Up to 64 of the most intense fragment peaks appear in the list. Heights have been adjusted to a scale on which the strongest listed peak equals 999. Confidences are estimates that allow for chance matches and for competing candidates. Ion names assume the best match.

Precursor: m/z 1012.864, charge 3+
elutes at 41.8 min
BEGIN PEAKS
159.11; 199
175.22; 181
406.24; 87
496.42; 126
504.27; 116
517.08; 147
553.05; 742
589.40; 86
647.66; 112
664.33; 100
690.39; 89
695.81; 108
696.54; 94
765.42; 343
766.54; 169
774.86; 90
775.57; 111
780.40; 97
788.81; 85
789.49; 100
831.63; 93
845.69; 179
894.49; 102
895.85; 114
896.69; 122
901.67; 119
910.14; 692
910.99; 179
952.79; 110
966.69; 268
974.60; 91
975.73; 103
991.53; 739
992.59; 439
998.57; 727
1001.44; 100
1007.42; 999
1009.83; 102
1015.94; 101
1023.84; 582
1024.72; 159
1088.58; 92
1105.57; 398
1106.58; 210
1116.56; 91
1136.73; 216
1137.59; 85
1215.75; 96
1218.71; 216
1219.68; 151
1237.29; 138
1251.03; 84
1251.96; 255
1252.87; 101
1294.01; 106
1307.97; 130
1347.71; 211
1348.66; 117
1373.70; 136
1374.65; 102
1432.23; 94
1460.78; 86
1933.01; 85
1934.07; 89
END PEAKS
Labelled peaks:
m/z 553.05: b(8)++
m/z 991.53: y(9)
m/z 910.14: b(14)++
m/z 1023.84: b(16)++
m/z 992.59: y(9) 13C
m/z 1105.57: y(10)
m/z 765.42: y(7)
m/z 966.69: b(15)++
m/z 1251.96: y(21)++
m/z 1136.73: b(18)++
m/z 1218.71: y(11)
m/z 1347.71: y(12)
m/z 1106.58: y(10) 13C
m/z 159.11: Imm-W
m/z 175.22: y(1)
m/z 845.69: b(13)++
m/z 766.54: y(7) 13C
m/z 1219.68: y(11) 13C
m/z 1373.70: b(11)-NH3
m/z 1307.97: b(22)++
m/z 496.42: y(9)++
m/z 1348.66: y(12) 13C
m/z 695.81: b(11)++
m/z 894.49: y(8)
m/z 1374.65: b(11)-NH3 13C
m/z 664.33: y(6)
m/z 780.40: b(12)-NH3++ or b(12)-H2O++
m/z 1215.75: b(20)++
m/z 1432.23: b(24)++
m/z 1088.58: y(10)-NH3
m/z 974.60: y(9)-NH3
m/z 1934.07: y(17) 13C
m/z 406.24: y(3)-NH3
m/z 589.40: y(5)-H2O
m/z 1460.78: y(13)
m/z 1933.01: y(17)
m/z 788.81: b(12)++
m/z 1251.03: b(21)++
Possible sequences:
1. ITYRIWRDTANWLEINPETGAIFTR [99%]
Mods: none; Molecular formula: C139H210N38O39; Share of listed intensity explained: 65%; Cleavages seen: 15 of 24; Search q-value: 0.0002; Protein: Cadherin-1 (Cdh1, P09803); Species: Mus musculus; Observed mass: 3035.570 Da; Order taken from the database: I1-R4, I5-D8, T9-N11, F23-T24

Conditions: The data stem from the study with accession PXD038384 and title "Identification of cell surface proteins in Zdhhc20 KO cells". The sample was obtained from Mus musculus. Proteins were proteolysed with trypsin. Mass spectrometer Orbitrap Fusion Lumos, fragmentation HCD. Fragment tolerance: 0.5 m/z.